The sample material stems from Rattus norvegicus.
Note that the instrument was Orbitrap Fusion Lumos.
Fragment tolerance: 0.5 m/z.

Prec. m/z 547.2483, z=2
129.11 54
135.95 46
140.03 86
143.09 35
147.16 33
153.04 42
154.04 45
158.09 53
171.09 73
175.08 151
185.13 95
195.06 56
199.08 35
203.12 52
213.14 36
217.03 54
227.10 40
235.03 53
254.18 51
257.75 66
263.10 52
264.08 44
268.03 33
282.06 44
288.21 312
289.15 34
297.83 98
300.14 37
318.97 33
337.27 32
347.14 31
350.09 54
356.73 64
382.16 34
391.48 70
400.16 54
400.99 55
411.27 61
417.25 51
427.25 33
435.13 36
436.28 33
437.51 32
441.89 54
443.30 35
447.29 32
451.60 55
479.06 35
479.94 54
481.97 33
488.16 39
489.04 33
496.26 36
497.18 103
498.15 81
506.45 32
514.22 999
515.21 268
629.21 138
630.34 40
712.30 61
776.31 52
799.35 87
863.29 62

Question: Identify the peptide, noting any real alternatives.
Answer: ETSM[+15.9949]DPELR [very high]

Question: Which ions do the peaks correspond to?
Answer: y1 175.08; a2 203.12; y2 288.21; b3-H2O 300.14; y3-NH3 400.16; y3 417.25; y4-H2O 496.26; y4-NH3 497.18; y4 514.22; y4 M+1 515.21; y5 629.21; y5 M+1 630.34; y6 776.31; y7 863.29

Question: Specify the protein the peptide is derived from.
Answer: Sepiapterin reductase (Spr, P18297), residues 212 to 220.

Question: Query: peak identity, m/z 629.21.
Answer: That peak, m/z 629.21, is y5: the last 5 residues (DPELR), charge 1+.

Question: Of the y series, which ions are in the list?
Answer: y1, y2, y3, y4, y5, y6 and y7.

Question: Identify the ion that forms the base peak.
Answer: What appears at m/z 514.22 is y4, namely the last 4 residues (PELR), charge 1+.